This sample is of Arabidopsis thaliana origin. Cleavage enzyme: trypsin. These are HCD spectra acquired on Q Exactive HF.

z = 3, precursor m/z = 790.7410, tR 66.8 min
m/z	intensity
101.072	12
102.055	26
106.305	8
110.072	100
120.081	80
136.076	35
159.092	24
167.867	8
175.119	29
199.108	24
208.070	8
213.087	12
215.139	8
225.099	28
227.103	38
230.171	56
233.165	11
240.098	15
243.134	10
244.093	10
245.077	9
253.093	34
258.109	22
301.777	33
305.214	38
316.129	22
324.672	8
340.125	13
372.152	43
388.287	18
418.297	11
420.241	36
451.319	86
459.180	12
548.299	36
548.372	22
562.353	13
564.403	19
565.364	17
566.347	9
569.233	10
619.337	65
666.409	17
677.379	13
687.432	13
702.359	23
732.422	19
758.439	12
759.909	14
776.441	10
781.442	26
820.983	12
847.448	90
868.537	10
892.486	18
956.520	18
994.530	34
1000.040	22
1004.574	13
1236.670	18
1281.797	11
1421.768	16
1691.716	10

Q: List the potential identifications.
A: {"[TMTpro]-DQALDFIEK[TMTpro]DQSHDT": "99%"}

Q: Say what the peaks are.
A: 372.152 is y3+, 459.180 is y4+, 420.241 is b1+, 548.299 is b2+, 619.337 is b3+, 732.422 is b4+, 847.448 is b5+, 892.486 is b10++, 956.520 is b11++, 1000.040 is b12++, 102.055 is y1-H2O+, 569.233 is y5-H2O+, 340.125 is int. SHD, 677.379 is int. EK[TMTpro]D, 101.072 is immonium Q, 110.072 is immonium H, 120.081 is immonium F, 305.214 is tag ion